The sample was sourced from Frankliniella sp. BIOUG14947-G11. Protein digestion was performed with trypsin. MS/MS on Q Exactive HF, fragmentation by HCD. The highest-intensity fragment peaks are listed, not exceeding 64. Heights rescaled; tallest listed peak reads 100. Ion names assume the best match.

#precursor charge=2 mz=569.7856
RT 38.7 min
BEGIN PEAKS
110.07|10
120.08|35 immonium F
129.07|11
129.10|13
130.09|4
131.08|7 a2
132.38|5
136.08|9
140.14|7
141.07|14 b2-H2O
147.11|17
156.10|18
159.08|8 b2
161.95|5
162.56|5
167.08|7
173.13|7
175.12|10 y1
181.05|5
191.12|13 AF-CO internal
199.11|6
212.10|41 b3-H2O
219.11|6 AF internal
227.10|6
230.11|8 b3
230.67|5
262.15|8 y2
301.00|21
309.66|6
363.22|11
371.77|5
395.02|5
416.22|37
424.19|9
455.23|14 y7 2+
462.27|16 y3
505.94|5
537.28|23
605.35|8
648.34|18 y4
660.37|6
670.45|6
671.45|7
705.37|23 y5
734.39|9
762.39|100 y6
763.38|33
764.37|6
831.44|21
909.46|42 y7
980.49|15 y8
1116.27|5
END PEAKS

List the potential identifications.
1) GTAFGGWK(lac)SR [90%]

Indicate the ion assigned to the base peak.
m/z 762.39 is identified as y6, representing the last 6 residues (GGWKSR), charge 1+.

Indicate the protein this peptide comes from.
S-(hydroxymethyl)glutathione dehydrogenase (LOC113203041, A0A6J1S288, Frankliniella occidentalis), residues 319 to 328; number of other genes with the same peptide: 1.

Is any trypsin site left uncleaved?
The peptide contains none.